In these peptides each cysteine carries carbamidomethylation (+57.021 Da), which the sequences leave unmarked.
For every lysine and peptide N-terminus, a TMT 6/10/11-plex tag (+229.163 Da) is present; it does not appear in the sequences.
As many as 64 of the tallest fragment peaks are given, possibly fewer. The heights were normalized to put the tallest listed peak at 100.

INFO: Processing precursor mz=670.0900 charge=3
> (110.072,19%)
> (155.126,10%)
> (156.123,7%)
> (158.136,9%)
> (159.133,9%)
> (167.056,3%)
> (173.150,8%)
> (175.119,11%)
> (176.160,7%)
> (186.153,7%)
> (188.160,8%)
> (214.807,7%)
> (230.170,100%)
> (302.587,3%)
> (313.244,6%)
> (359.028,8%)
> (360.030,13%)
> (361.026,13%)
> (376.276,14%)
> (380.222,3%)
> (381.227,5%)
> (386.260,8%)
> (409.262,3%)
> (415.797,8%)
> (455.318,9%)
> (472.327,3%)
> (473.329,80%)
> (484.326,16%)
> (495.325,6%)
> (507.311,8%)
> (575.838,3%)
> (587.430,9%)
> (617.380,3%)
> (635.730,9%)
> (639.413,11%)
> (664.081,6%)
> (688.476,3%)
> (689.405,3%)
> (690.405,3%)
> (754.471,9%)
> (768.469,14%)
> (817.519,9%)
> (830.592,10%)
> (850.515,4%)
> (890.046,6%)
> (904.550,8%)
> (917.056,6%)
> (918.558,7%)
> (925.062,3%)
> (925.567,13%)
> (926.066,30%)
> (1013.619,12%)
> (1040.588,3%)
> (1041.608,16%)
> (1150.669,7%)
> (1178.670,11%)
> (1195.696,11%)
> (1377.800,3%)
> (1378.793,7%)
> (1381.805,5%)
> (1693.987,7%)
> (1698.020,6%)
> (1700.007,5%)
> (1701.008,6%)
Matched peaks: 376.276 [y1 +K], 473.329 [y2 +P], 830.592 [y3 +K], 415.797 [y3^2+], 484.326 [y4^2+ +H], 587.430 [b1 +K], 688.476 [b2 +T], 817.519 [b3 +E], 409.262 [b3^2+], 904.550 [b4 +S], 1041.608 [b5 +H], 1178.670 [b6 +H], 768.469 [b7^2+ +K], 455.318 [y2-H2O], 1013.619 [a5], 1150.669 [a6], 664.081 [precursor-H2O^3+], 110.072 [imm. H], 230.170 [whole tag]
Peptide matches:
  KTESHHKPK	99%
Mods: only the fixed ones; Monoisotopic mass: 2007.2401 Da; Matched intensity: 52%; Cleavages seen: 8 of 8

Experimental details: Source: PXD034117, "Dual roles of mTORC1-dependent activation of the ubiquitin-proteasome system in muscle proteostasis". Species of origin: Mus musculus. Sample conditions: material: skeletal muscle. Proteins were proteolysed with trypsin. The instrument used was Q Exactive HF.